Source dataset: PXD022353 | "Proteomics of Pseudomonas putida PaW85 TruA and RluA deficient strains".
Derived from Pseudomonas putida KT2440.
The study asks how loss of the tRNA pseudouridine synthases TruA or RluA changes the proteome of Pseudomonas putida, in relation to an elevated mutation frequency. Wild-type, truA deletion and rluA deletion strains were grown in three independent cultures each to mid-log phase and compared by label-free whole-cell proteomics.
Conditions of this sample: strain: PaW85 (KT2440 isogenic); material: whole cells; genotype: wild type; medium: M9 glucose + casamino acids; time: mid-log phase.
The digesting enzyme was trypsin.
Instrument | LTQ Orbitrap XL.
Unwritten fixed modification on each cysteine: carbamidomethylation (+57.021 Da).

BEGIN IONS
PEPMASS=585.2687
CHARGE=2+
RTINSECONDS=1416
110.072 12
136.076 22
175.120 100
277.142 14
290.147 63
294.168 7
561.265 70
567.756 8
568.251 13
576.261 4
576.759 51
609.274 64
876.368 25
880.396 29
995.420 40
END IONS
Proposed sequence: HRAEDAAEDR - 90%
Chemical formula: C45H72N18O19; Mass error: +0.6 ppm; Protein match: ATP-dependent protease ATPase subunit HslU (hslU, Q88D27); Protein positions: 120-129; Taxon: Pseudomonas putida
Fragment annotation:
110.072,imm(H)
175.120,y1
277.142,b2-NH3
290.147,y2
294.168,b2
561.265,y5
576.261,parent-H2O^2+
576.759,parent-NH3^2+
609.274,b5
876.368,y8
880.396,b8
995.420,b9